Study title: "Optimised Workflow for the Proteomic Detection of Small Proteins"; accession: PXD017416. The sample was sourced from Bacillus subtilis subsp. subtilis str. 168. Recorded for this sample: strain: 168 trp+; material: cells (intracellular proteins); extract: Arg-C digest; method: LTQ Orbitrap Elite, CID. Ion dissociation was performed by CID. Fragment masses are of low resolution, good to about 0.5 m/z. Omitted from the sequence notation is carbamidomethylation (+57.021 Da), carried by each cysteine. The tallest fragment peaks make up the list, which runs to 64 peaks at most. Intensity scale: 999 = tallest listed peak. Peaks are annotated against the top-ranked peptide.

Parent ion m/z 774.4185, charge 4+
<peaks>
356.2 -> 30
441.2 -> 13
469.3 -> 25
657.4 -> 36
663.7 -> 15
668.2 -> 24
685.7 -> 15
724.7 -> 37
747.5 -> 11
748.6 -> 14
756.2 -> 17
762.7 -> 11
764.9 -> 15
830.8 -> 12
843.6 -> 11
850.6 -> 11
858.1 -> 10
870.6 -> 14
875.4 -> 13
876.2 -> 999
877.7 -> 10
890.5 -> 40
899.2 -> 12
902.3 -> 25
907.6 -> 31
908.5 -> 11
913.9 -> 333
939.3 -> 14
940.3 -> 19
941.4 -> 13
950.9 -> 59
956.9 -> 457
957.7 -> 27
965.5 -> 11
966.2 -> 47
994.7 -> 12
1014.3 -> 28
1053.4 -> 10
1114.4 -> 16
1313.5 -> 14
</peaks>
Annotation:
b3 356.2
b4 469.3
y25(3+) 876.2
y17(2+) 907.6
y26(3+) 913.9
y27(3+) 956.9
ID: LLEIPSDVTVTLNDNN(+0.98)TVAVKGPKGELTR
Posterior probability: 0.35
Other contenders: LLEIPSDVTVTLNDN(+0.98)NTVAVKGPKGELTR, probability 0.30; LLEIPSDVTVTLN(+0.98)DNNTVAVKGPKGELTR, probability 0.15